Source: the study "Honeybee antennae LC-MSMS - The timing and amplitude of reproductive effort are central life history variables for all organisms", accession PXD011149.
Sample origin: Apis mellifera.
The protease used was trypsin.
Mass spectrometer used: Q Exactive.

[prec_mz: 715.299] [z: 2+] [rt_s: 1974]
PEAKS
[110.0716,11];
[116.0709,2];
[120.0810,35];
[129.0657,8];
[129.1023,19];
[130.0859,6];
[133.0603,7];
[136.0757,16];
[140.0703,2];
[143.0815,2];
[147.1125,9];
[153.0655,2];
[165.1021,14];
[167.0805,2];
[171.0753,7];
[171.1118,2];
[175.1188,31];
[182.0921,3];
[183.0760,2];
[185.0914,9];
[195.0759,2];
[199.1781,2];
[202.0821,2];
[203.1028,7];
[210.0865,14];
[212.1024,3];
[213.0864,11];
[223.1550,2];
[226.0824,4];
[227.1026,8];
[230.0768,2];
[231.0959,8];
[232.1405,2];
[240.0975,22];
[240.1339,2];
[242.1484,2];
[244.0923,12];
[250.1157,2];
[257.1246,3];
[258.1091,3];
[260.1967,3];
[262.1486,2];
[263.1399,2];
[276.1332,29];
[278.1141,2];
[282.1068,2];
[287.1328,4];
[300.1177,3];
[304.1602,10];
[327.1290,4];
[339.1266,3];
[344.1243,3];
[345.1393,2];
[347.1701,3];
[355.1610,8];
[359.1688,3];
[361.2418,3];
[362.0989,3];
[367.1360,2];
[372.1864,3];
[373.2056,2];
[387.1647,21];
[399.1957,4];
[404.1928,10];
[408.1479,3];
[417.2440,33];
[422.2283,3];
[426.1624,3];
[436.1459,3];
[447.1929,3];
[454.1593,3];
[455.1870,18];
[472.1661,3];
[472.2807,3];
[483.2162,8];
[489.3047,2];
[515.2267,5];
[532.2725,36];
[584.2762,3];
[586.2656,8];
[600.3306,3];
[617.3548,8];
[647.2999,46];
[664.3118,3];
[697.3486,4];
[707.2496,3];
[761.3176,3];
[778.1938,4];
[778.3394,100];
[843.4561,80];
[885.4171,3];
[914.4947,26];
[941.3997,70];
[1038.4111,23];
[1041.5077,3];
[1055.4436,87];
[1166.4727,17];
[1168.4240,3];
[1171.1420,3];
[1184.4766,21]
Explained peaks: 175.12: y1 +R, 304.16: y2 +E, 417.24: y3 +I, 532.27: y4 +D, 647.30: y5 +D, 778.34: y6 +M, 941.40: y7 +Y, 1055.44: y8 +N, 1184.48: y9 +E, 287.13: y2-NH3, 761.32: y6-NH3, 1038.41: y8-NH3, 1166.47: y9-H2O, 472.17: b5-NH3, 203.10: int(TE-CO), 213.09: int(TE-H2O), 226.08: int(EN-H2O), 231.10: int(TE), 244.09: int(EN), 250.12: int(NY-CO), 278.11: int(NY), 327.13: int(TEN-H2O), 345.14: int(TEN), 362.10: int(MDD), 136.08: imm. Y
Best candidate: GSTENYMDDIER
Confidence: 99%
Could also be: -
Molecular formula: C57H88N16O25S
Explained intensity: 51%
Bond coverage: 9 of 11
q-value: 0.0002
Source protein: T-complex protein 1 subunit theta (551436, A0A7M7RAP2)
Protein positions: 379-390
Neutral mass: 1428.583 Da